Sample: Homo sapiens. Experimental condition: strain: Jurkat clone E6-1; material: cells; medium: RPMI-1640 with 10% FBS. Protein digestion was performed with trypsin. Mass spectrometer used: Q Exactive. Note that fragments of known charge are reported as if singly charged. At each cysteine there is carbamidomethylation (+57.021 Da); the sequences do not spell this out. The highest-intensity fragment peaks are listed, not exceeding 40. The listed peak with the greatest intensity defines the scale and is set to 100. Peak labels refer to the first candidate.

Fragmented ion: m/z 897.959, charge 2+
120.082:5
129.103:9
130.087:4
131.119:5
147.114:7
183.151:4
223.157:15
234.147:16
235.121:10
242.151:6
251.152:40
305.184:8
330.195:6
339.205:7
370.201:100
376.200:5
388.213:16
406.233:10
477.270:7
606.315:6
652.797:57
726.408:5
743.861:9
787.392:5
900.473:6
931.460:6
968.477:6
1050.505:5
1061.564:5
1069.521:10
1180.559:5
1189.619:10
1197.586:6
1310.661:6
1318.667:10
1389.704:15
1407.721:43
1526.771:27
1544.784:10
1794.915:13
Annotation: 147.114: y1 +K; 234.147: y2 +S; 305.184: y3 +A; 406.233: y4 +T; 477.270: y5 +A; 606.315: y6 +E; 968.477: y9 +SFQ; 1069.521: y10 +T; 1197.586: y11 +Q; 1310.661: y12 +I; 1407.721: y13 +P; 1544.784: y14 +H; 251.152: b2 +HL; 388.213: b3 +H; 726.408: b6 +PIQ; 1061.564: b9 +TSF; 1189.619: b10 +Q; 1318.667: b11 +E; 1389.704: b12 +A; 129.103: y1-H2O; 130.087: y1-NH3; 1180.559: y11-NH3; 1526.771: y14-H2O; 370.201: b3-H2O; 223.157: a2; 235.121: int(HP); 242.151: int(IQ); 339.205: int(PIQ); 120.082: immonium F
ID: HLHPIQTSFQEATASK (confidence 0.99)
Modifications: none | Formula: C79H123N23O25 | Calculated mass: 1793.9060 Da | Bonds covered: 13 of 15 | Protein match: Nuclear pore membrane glycoprotein 210 (NUP210, Q8TEM1) | Residues: 1561-1576 | Protein's organism: Homo sapiens | Order not shown by the fragments: H1-L2, S8-F9